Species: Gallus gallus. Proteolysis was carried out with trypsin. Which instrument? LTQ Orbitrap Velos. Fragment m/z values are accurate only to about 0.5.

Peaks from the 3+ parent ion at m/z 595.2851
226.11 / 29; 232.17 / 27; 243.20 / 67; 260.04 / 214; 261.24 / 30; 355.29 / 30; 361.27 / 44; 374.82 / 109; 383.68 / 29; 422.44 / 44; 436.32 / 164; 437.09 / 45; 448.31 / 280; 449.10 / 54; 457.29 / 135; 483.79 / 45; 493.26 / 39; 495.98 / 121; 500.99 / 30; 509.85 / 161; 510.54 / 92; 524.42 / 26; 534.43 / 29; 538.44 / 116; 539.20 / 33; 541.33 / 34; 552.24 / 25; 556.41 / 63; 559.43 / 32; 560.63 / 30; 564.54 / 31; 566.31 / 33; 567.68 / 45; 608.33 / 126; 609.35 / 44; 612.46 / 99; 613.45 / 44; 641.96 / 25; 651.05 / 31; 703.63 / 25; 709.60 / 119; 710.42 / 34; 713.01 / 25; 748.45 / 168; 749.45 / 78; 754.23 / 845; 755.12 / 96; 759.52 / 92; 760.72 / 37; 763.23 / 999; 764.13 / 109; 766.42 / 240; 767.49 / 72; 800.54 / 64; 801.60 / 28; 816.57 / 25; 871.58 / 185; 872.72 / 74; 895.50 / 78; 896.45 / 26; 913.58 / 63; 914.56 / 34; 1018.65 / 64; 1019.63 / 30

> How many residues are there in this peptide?
Number of residues: 15.

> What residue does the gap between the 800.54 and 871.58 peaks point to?
The residue mass of alanine (A) is 71.04, which matches the gap of 71.04.

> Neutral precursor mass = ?
The expression (m/z − 1.00728) × 3 evaluates to 1782.833 Da.

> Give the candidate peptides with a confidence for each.
VC(cam)PKPFAAFGTC(cam)SWR 99%

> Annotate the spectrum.
763.23 y(13)++ | 754.23 y(13)-H2O++ | 448.31 y(3) | 766.42 y(6) | 260.04 b(2) | 871.58 b(8) | 748.45 y(6)-H2O | 436.32 b(8)++ | 509.85 b(9)++ | 457.29 y(7)++ or a(4) | 608.33 y(4) | 538.44 b(10)++ | 895.50 y(7)-H2O | 872.72 b(8) 13C | 767.49 y(6) 13C | 800.54 b(7) | 1018.65 b(9) | 913.58 y(7) | 361.27 y(2) | 609.35 y(4) 13C | 914.56 y(7) 13C | 1019.63 b(9) 13C | 801.60 b(7) 13C | 232.17 a(2)